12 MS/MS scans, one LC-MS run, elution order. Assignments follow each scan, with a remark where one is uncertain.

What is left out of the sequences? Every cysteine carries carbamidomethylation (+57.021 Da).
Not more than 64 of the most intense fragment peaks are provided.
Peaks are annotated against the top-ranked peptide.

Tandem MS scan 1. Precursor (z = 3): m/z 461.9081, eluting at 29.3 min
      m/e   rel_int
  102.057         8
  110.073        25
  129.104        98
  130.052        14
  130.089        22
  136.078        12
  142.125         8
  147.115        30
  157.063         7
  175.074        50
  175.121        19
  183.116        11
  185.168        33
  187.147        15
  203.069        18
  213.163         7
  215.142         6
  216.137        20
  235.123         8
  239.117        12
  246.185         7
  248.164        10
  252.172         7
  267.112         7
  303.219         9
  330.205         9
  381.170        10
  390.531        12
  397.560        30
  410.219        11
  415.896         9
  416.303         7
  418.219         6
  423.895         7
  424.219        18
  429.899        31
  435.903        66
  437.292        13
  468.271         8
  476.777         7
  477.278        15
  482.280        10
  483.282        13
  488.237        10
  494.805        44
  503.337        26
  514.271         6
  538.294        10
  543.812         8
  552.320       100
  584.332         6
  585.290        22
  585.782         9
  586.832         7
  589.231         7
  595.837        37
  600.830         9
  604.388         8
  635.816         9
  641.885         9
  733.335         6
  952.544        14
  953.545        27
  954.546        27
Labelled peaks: 129.104 y1-18; 147.115 y1; 110.073 imm H; 585.290 y9^2; 130.089 y1-17; 187.147 a2; 390.531 y9^3; 136.078 imm Y; 488.237 b8^2; 538.294 y4; 635.816 y10^2; 102.057 imm E; 246.185 y2; 215.142 b2; 733.335 b6
ID: LTHEDHIEYVK (0.99)
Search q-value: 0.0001

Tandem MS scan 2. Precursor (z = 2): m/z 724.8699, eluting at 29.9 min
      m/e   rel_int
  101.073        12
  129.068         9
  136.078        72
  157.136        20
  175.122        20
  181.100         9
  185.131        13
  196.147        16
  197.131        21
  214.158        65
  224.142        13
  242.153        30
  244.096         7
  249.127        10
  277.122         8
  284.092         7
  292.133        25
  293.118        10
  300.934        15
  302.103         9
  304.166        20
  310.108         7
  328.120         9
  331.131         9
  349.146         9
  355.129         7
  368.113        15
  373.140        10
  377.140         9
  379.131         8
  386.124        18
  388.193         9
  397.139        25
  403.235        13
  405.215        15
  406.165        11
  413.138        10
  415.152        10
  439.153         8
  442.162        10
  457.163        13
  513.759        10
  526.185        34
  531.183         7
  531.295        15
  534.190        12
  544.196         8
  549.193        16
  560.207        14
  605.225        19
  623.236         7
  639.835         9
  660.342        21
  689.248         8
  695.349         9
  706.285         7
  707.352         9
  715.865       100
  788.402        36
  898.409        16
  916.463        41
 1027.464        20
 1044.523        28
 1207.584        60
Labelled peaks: 715.865 p-18^2; 136.078 imm Y; 214.158 a2; 1207.584 y9; 916.463 y7; 788.402 y6; 242.153 b2; 1044.523 y8; 292.133 YQ internal; 660.342 y5; 175.122 y1; 304.166 y2; 531.295 y4; 405.215 b3; 224.142 b2-18; 403.235 y3; 101.073 a1; 513.759 y8-18^2; 388.193 b3-17
ID: QIYQQQEQVER (0.99)
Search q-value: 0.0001

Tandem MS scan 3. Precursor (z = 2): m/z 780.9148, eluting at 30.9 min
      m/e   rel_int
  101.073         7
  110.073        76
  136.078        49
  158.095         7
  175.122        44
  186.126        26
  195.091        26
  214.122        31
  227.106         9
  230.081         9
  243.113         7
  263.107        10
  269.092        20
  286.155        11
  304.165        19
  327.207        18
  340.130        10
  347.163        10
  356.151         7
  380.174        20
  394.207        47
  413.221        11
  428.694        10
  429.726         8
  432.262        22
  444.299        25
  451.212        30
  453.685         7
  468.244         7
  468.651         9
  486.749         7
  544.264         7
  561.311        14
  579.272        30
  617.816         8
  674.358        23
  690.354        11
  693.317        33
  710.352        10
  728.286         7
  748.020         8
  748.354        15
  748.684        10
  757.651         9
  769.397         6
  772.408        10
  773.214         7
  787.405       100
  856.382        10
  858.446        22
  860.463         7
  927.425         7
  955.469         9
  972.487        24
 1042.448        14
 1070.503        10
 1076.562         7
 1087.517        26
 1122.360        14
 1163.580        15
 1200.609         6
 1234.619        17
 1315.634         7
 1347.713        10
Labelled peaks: 175.122 y1; 214.122 b2; 186.126 a2; 972.487 y8-17; 674.358 y12^2; 327.207 b3; 1234.619 y11; 1163.580 y10; 1347.713 y12; 772.408 p-17^2; 617.816 y11^2; 486.749 y8-17^2; 158.095 y1-17; 860.463 y7
ID: NVLASSEKNENSLR (0.90)
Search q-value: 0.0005

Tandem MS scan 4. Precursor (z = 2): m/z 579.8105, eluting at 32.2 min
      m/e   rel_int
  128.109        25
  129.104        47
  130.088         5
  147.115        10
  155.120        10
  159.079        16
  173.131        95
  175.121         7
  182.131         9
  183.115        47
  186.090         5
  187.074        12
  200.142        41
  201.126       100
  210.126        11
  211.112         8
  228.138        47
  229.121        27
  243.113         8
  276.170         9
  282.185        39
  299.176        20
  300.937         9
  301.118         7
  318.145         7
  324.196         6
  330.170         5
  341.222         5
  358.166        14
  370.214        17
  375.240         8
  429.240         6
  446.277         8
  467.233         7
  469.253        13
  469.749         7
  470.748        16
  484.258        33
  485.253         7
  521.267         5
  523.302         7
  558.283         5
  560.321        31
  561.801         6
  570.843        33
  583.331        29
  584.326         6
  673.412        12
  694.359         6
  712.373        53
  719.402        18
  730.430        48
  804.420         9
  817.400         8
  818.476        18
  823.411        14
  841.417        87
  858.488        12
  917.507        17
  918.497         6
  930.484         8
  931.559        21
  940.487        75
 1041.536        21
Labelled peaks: 730.430 y7; 560.321 y5; 159.079 a2; 187.074 b2; 858.488 y8; 673.412 y6; 276.170 y2; 446.277 y4; 375.240 y3; 301.118 b3; 175.121 y1
ID: DANQGINAVTR (0.90)
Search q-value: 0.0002

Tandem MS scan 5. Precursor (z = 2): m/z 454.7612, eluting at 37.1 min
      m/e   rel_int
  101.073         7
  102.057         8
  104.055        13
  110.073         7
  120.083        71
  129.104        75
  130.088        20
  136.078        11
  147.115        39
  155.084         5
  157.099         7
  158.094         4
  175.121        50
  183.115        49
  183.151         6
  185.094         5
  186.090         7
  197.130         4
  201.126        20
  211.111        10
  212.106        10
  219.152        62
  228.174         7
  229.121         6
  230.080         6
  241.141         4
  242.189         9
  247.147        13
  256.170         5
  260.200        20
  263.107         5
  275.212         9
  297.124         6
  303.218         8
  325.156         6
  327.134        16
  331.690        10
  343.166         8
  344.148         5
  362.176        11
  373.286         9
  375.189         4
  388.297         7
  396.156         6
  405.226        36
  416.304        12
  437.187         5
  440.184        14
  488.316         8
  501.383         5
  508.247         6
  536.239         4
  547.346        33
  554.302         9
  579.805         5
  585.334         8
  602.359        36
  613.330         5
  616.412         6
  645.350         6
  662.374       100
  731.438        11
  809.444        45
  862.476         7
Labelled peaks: 662.374 y5; 120.083 imm F; 219.152 a2; 175.121 y1; 809.444 y6; 405.226 y6^2; 547.346 y4; 104.055 imm M; 247.147 b2; 416.304 y3; 362.176 b3; 331.690 y5^2; 242.189 IK internal; 303.218 y2; 645.350 y5-17; 263.107 FD internal; 158.094 y1-17
ID: VFDMIKR (0.99)
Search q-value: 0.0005

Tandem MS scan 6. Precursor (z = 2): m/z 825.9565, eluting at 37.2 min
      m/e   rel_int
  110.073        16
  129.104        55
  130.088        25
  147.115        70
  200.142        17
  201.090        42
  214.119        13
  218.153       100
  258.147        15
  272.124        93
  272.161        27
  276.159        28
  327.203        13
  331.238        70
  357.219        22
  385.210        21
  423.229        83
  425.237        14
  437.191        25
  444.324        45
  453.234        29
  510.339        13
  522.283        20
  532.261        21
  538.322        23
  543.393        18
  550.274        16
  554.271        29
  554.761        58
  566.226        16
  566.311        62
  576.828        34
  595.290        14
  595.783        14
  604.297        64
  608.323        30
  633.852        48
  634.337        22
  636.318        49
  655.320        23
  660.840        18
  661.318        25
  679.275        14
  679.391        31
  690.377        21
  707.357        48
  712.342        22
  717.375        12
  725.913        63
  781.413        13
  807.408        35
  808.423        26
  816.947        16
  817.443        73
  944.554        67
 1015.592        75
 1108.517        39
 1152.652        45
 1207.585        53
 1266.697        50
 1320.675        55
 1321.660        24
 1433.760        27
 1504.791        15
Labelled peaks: 218.153 y2; 272.124 b3; 1015.592 y10; 817.443 p-17^2; 147.115 y1; 331.238 y3; 944.554 y9; 604.297 b12^2; 725.913 y14^2; 554.761 b11^2; 129.104 y1-18; 1320.675 b13; 1207.585 b12; 1266.697 y12; 636.318 b6; 633.852 y12^2; 707.357 b7; 444.324 y4; 1152.652 y11; 201.090 b2; 1108.517 b11; 576.828 y11^2; 608.323 a6; 1433.760 b14; 130.088 y1-17; 357.219 a4; 385.210 b4; 660.840 b13^2; 543.393 y5; 200.142 y2-18; 110.073 imm H; 816.947 p-18^2; 1504.791 b15; 595.783 b12-17^2; 595.290 b12-18^2
ID: AEAINHAGNTEVLLAK (0.99)
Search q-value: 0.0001

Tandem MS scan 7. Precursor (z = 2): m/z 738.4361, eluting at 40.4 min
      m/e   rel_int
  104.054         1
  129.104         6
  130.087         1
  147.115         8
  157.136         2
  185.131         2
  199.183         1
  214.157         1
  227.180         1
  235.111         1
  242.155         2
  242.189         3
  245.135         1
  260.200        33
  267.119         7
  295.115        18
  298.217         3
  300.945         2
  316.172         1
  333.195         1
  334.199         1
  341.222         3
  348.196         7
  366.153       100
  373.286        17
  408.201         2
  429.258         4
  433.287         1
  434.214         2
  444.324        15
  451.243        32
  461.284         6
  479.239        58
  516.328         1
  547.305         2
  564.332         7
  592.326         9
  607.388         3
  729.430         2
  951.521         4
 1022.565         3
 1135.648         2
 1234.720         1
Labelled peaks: 951.521 y10; 341.222 b3; 1022.565 y11; 1135.648 y12; 242.155 b2; 729.430 p-18^2; 214.157 a2; 1234.720 y13
ID: QLVLAGGVAANHGLR (0.80)

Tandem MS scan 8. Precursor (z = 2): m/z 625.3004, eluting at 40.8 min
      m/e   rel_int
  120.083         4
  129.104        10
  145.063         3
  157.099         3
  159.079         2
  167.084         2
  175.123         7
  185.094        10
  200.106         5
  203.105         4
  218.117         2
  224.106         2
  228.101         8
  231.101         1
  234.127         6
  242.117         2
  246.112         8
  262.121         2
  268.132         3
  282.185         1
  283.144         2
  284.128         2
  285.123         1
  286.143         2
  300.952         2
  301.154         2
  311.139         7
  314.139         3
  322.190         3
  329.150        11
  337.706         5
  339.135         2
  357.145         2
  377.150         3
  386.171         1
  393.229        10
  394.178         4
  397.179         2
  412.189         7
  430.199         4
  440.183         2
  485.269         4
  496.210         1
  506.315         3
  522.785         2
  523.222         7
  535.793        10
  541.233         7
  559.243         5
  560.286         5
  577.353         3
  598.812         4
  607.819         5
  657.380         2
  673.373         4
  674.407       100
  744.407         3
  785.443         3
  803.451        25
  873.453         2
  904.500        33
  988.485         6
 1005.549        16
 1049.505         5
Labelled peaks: 175.123 y1; 234.127 a2; 988.485 y9; 560.286 y5; 673.373 y6; 120.083 imm F; 377.150 b3; 744.407 y7; 262.121 b2; 873.453 y8
ID: NFDEALGVNDR (0.90)
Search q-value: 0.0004
Probably co-isolated: SGTTTEPAIAFR (2+), giving 145.063 b2; 246.112 b3; 322.190 y2; 393.229 y3; 506.315 y4; 577.353 y5; 674.407 y6; 803.451 y7; 904.500 y8; 1005.549 y9

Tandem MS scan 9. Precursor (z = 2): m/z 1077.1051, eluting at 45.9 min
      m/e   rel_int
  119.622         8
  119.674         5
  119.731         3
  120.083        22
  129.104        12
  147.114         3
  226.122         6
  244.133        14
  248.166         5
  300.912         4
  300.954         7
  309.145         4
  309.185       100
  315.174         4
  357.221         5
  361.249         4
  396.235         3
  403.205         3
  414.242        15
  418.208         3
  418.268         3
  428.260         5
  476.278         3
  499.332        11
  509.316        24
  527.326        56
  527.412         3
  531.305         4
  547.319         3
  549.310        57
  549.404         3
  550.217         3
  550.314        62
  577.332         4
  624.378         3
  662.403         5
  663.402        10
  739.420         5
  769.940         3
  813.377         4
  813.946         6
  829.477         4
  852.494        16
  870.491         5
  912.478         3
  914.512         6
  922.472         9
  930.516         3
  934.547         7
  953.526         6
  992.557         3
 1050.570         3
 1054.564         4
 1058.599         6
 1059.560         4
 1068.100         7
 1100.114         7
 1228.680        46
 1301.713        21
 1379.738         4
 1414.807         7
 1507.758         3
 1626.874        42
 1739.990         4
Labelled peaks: 527.326 b5; 1626.874 y14; 509.316 b5-18; 1301.713 y11; 852.494 b8; 414.242 b4; 129.104 y1-18; 499.332 a5; 1068.100 p-18^2; 934.547 y16^2; 1414.807 y12; 953.526 b17^2; 1058.599 y9-17; 813.946 y14^2; 870.491 y15^2; 248.166 y2; 739.420 b7; 357.221 IDK internal; 577.332 y5; 1739.990 y15; 361.249 y3; 396.235 b4-18; 624.378 b6; 147.114 y1
ID: GIDKLPDIPEKEQISEITK (0.90)
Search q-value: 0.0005

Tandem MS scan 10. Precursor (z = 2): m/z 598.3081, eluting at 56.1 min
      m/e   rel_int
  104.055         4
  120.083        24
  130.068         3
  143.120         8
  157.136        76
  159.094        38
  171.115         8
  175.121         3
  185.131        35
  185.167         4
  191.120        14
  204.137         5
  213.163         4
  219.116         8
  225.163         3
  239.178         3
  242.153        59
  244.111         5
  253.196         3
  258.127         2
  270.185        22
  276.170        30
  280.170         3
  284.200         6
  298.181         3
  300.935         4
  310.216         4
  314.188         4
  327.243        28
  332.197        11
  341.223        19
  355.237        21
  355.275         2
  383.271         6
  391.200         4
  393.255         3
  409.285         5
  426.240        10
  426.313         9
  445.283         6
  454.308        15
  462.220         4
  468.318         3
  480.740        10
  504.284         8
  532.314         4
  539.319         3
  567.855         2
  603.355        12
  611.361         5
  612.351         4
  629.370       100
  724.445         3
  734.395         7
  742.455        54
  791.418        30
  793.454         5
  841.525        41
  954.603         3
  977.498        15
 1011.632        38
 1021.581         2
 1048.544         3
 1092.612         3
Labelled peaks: 159.094 imm W; 791.418 y7; 276.170 y2; 120.083 imm F; 977.498 y8; 191.120 a2; 603.355 y5; 480.740 y8-17^2; 504.284 y4; 219.116 b2; 734.395 y6; 104.055 imm M; 462.220 b4; 391.200 y3; 175.121 y1; 1048.544 y9
ID: FAWGMVIDTR (0.99)
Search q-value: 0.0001
Probably co-isolated: AIGLVLPSLQGK (2+), giving 185.131 b2; 204.137 y2; 242.153 b3; 332.197 y3; 355.237 b4; 445.283 y4; 454.308 b5; 532.314 y5; 629.370 y6; 742.455 y7; 841.525 y8; 1011.632 y10

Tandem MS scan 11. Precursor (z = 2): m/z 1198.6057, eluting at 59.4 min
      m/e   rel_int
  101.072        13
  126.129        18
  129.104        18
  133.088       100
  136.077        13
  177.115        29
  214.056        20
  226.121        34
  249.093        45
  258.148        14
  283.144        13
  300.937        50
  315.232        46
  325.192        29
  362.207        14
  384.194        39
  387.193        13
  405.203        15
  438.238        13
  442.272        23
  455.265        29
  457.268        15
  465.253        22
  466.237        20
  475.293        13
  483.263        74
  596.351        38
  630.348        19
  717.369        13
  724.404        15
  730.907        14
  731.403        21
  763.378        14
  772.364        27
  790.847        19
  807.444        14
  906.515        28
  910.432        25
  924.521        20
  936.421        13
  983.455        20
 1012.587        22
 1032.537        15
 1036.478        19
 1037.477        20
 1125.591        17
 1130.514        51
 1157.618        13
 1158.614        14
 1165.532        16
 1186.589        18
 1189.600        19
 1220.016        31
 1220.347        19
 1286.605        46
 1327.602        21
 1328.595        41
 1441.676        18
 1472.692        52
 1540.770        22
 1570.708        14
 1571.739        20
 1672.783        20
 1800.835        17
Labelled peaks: 483.263 b5; 1472.692 y13; 1130.514 y10; 1286.605 y12; 384.194 b4; 596.351 b6; 325.192 PQV internal; 455.265 a5; 906.515 b9-18; 910.432 y8; 442.272 VIQT internal; 465.253 b5-18; 1571.739 y14; 1672.783 y15; 924.521 b9; 466.237 b5-17; 1189.600 p-18^2; 1800.835 y16; 724.404 b7; 405.203 y4; 258.148 TGV internal; 807.444 b8-18; 283.144 GPQ internal; 387.193 y4-18; 101.072 imm Q; 136.077 imm Y
ID: TGPQVIQTVWGVGYKFDDTGVE (0.90)
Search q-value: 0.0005

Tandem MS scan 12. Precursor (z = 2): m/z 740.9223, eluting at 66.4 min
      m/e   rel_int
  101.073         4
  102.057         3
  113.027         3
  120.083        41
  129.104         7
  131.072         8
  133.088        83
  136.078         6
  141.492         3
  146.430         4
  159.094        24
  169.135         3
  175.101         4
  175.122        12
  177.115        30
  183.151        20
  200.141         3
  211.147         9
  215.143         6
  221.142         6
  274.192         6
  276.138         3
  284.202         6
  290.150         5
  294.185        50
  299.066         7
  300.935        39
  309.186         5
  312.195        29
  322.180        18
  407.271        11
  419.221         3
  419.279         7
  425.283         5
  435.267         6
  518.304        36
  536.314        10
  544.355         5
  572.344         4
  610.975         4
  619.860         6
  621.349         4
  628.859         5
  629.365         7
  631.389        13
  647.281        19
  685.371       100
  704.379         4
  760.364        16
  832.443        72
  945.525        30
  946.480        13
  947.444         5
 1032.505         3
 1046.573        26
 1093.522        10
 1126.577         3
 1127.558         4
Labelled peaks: 685.371 y6; 832.443 y7; 294.185 a3; 120.083 imm F; 518.304 b5-18; 945.525 y8; 312.195 PLT internal; 1046.573 y9; 183.151 IP-28 internal; 322.180 b3; 631.389 b6-18; 175.122 y1; 407.271 a4; 536.314 b5; 211.147 IP internal; 629.365 y11^2 M+1; 274.192 y2; 619.860 y11-18^2; 435.267 b4; 215.143 LT internal; 628.859 y11^2; 425.283 IPLT internal; 101.073 imm Q; 102.057 imm E
ID: [-17.0265]-QIPLTLFPGQEVR (0.99)
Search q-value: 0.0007

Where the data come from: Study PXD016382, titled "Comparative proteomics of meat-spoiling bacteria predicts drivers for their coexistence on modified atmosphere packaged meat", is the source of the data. Experimental condition: material: bacterial cells; medium: meat simulation medium; time: exponential growth phase. Enzyme: trypsin. MS2 spectra: HCD, acquired on Q Exactive HF-X.